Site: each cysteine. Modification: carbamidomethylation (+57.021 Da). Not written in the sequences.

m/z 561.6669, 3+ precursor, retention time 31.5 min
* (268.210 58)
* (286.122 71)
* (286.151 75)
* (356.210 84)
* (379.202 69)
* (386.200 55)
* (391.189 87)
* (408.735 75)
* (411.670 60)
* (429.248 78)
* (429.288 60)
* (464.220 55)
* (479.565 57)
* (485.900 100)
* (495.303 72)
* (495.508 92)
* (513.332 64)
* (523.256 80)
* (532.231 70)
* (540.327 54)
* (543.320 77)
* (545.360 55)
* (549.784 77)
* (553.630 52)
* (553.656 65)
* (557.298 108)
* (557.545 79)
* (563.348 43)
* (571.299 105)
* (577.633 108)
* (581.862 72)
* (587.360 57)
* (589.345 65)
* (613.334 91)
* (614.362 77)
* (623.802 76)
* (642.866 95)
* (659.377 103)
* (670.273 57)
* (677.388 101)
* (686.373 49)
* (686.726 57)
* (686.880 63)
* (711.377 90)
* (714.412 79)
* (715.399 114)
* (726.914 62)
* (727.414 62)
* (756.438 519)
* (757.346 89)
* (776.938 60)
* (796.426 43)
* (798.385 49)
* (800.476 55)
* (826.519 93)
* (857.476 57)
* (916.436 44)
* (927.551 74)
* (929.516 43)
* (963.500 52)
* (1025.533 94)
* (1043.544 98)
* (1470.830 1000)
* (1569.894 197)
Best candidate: IVVSIKDATPNGNVKK
Probability: 99%
Molecular formula: C74H131N21O23
Calculated mass: 1681.9727 Da
Precursor error: +3.7 ppm
Explained intensity: 46%
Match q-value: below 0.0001
Source protein: Large ribosomal subunit protein uL14 (rplN, A5FMZ0)
Location: 39-54
Protein's organism: Flavobacterium johnsoniae
Residues whose order the peaks leave open: I5-K6, D7-A8, N11-K16
Identified fragments: 429.25: y8(2+); 642.87: y12(2+); 659.38: y6; 677.39: y13-18(2+); 686.37: y13(2+); 686.88: y13(2+) 13C; 726.91: y14-18(2+); 727.41: y14-17(2+); 756.44: y7; 776.94: y15-17(2+); 826.52: b8; 857.48: y8; 927.55: b9; 1025.53: y10-18; 1043.54: y10; 1470.83: y14; 1569.89: y15

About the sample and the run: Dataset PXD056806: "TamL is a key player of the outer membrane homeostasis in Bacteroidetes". The biological material was derived from Flavobacterium johnsoniae. Protease for the digest: trypsin. MS/MS acquired on timsTOF Pro.